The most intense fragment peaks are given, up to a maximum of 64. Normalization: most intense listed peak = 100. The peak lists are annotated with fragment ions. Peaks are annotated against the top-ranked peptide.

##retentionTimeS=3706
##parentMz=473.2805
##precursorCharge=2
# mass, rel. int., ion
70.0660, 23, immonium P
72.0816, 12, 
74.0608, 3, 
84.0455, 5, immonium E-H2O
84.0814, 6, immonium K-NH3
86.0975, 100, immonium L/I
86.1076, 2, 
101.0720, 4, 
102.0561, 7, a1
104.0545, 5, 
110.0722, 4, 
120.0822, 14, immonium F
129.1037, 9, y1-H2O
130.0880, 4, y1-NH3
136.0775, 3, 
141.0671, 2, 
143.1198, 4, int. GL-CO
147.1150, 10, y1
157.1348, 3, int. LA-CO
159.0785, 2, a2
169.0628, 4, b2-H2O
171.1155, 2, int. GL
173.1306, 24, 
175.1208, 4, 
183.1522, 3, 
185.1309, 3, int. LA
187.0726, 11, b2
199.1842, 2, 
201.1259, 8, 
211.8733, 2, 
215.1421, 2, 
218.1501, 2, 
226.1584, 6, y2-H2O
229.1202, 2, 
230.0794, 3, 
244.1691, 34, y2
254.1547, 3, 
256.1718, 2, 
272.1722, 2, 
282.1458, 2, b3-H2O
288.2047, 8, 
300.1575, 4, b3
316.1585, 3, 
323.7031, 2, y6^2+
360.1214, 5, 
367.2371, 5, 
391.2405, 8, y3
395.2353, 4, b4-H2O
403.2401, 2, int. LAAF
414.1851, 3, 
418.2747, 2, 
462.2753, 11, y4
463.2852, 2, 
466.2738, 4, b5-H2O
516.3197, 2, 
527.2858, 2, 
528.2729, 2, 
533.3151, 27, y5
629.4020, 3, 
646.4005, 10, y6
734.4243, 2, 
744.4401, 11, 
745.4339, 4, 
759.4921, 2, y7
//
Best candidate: EGLLAAFPK (firm, 99%)
Mods: none
Monoisotopic mass: 944.5331 Da
Error: +14.1 ppm
Source protein: Coatomer subunit delta (ARCN1, P48444)
Residues: 30-38
Taxon: Homo sapiens
Neutral mass: 944.546 Da
Specificity: one end was not made by the enzyme

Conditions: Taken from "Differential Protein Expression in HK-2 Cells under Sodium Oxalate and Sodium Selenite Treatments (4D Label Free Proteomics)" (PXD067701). The sample is from Homo sapiens. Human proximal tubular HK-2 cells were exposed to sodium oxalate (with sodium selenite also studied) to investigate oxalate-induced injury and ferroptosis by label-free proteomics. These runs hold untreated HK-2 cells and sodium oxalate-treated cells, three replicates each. Conditions of this sample: strain: HK-2; material: cells. Enzyme used for proteolysis: trypsin. Instrument used: Q Exactive. Fragmentation used: HCD.